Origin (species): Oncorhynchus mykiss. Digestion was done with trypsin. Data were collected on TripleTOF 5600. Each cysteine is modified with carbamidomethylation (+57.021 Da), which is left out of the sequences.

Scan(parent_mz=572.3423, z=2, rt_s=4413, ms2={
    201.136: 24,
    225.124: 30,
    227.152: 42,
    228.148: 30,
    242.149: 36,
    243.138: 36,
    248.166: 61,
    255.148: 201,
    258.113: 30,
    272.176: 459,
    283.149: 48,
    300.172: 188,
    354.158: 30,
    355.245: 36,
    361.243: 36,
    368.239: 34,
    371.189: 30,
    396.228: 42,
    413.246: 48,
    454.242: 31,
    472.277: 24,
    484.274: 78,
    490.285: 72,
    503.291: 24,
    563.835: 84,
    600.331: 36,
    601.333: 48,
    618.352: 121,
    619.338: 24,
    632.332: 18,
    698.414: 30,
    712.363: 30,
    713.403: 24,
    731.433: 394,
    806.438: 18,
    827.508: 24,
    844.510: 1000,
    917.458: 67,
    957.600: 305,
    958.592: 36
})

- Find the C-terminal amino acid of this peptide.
  K, that is, lysine.

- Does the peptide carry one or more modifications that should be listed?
  No, there is none to report.

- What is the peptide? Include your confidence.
  WLILQELTK - confident

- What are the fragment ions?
  * 361.243 = y3
* 490.285 = y4
* 618.352 = y5
* 731.433 = y6
* 844.510 = y7
* 957.600 = y8
* 300.172 = b2
* 472.277 = y4-H2O
* 600.331 = y5-H2O
* 272.176 = a2
* 563.835 = prec-NH3(2+)
* 242.149 = internal LQ
* 484.274 = internal ILQE

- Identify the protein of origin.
  NADH-ubiquinone oxidoreductase chain 2 (MT-ND2, P48175), residues 264 to 272 (shared; other genes: 1).

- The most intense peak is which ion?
  For m/z 844.510, the assignment is y7: the last 7 residues (ILQELTK), charge 1+.